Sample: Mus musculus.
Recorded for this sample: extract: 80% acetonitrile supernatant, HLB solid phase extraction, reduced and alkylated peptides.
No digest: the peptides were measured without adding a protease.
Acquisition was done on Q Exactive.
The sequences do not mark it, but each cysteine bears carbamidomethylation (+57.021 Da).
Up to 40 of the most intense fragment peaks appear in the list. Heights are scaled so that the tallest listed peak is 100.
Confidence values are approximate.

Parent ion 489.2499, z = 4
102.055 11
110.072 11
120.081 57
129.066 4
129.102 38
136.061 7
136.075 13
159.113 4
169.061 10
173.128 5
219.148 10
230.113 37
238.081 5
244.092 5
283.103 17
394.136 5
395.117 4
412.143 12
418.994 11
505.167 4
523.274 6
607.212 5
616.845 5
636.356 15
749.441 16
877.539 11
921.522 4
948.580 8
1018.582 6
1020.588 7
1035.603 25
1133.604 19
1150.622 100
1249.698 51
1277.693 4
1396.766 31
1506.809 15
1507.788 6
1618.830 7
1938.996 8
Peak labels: y2 = 230.113; y4 = 523.274; y5 = 636.356; y6 = 749.441; y7 = 877.539; y8 = 948.580; y9 = 1035.603; y10 = 1150.622; y11 = 1249.698; y12 = 1396.766; y9-NH3 = 1018.582; y10-NH3 = 1133.604; y11-NH3²⁺ = 616.845; y13-H2O = 1506.809; y13-NH3 = 1507.788; b2-H2O = 169.061; b3-H2O = 283.103; b4-H2O = 412.143; a1 = 102.055; int NE = 244.092; imm. H = 110.072; imm. F = 120.081
Proposed peptide: EGNEQFVDSAKIIRHPN (high)
Modifications: none
Formula: C84H132N26O28
Share of listed intensity explained: 76%
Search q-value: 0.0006
Protein match: Anionic trypsin-2 (Prss2, P07146)
Residues: 82-98
Residues whose order the peaks leave open: E1-Q5, R14-H15, P16-N17